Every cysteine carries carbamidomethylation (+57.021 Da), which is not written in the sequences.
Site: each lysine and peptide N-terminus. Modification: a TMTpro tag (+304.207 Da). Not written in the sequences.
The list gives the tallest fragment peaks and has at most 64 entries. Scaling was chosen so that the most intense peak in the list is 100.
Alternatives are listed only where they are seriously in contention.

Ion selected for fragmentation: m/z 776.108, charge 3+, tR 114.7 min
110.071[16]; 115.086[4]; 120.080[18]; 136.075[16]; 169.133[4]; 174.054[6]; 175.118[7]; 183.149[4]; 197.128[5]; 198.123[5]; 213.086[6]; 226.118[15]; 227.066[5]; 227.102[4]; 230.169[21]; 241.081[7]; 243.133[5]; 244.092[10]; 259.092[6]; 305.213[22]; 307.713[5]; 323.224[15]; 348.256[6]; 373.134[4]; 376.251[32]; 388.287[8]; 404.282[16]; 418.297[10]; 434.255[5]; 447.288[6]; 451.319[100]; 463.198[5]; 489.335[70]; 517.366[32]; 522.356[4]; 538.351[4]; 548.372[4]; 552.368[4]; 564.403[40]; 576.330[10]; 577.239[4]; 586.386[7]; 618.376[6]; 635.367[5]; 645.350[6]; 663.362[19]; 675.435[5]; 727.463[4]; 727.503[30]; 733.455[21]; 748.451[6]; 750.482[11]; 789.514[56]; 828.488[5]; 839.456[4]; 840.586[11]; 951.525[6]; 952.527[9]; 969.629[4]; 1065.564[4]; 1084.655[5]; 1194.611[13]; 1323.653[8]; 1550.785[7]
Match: VLPLLEDQEEEYLK, probability 99%
Modifications: only the fixed ones; Molecular formula: C94[13C]14H174N18[15N]4O33; Calculated mass: 2325.2965 Da; Cleavages seen: 9 of 13; Measured neutral mass: 2325.302 Da; Order not shown by the fragments: P3-L4, Q8-E11
Fragment ions:
mz,ion
451.319,y1
564.403,y2
727.463,y3
404.282,b1
517.366,b2
727.503,b4
840.586,b5
969.629,b6
1084.655,b7
373.134,internal-EDQ
136.075,imm Y
305.213,cleaved tag

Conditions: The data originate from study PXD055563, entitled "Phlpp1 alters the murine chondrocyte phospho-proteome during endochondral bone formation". The biological material was derived from Mus musculus. Recorded for this sample: material: chondrocytes; extract: total protein (unenriched); fraction: 02. Proteins were digested with trypsin. Instrument: Orbitrap Fusion Lumos.